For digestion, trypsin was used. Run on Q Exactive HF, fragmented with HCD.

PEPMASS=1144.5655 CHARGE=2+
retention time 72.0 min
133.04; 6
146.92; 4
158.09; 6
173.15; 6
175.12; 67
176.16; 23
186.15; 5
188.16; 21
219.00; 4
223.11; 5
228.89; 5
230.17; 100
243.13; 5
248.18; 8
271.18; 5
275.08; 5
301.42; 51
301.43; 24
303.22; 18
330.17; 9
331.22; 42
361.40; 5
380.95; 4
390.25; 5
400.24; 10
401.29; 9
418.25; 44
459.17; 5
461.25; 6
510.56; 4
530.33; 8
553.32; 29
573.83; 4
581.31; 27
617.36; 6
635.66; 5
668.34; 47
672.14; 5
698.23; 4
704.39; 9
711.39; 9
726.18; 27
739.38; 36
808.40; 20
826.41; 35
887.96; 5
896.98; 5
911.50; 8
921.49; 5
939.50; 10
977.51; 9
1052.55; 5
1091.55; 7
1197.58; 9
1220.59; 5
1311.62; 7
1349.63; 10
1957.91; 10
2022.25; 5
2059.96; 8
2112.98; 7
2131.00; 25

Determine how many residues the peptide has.
18 amino acid residues.

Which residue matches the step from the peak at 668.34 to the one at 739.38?
Taking the difference yields 71.04, in agreement with alanine (A), residue mass 71.04.

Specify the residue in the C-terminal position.
R = arginine.

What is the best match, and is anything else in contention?
[TMT6plex]-TSYSASIEENC[Carbamidomethyl]LSSELIR, high

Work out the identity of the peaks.
133.04 imm(C(cam)), 158.09 y1-NH3, 175.12 y1, 230.17 intact tag, 243.13 int IE, 271.18 y2-NH3, 275.08 int NC[Carbamidomethyl], 303.22 a1, 330.17 int SIE, 331.22 b1, 390.25 a2, 400.24 b2-H2O, 401.29 y3, 418.25 b2, 530.33 y4, 553.32 a3, 581.31 b3, 617.36 y5, 668.34 b4, 704.39 y6, 711.39 a5, 739.38 b5, 808.40 b6-H2O, 826.41 b6, 911.50 a7, 921.49 b7-H2O, 939.50 b7, 977.51 y8, 1091.55 y9, 1197.58 b9, 1220.59 y10, 1311.62 b10, 1349.63 y11, 1957.91 y17

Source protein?
Desmoglein-4 (Dsg4, Q7TMD7), residues 272 to 289.

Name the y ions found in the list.
y1, y3, y4, y5, y6, y8, y9, y10, y11 and y17.